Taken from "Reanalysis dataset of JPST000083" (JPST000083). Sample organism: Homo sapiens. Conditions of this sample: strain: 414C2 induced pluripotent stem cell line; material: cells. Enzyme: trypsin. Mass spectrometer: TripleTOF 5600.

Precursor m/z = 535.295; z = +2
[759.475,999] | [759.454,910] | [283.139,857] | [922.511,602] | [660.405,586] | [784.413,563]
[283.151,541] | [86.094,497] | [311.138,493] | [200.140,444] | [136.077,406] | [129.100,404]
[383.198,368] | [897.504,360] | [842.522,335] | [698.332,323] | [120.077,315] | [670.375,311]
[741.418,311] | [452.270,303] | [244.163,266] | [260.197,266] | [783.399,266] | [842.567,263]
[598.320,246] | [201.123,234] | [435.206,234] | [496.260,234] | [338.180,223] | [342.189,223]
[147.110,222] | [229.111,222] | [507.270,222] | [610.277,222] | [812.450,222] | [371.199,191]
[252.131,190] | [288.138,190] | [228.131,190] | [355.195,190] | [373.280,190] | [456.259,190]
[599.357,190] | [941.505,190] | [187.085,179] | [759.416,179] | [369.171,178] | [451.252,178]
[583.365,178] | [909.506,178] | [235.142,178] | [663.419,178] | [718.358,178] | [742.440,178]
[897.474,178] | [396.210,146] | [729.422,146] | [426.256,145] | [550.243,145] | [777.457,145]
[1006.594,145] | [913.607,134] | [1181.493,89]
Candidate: FYVEASILK [99%]
PTMs: none
Molecular formula: C52H80N10O14
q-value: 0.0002
Source protein: VPS35 endosomal protein-sorting factor-like (VPS35L, Q7Z3J2)
Measured neutral mass: 1068.575 Da
Ions assigned:
y1+	147.110
y2+	260.197
y3+	373.280
y6+	660.405
y7+	759.454
y8+	922.511
b2+	311.138
b5+	610.277
y1-H2O+	129.100
y7-NH3+	742.440
a2+	283.139
immonium L/I	86.094
immonium Y	136.077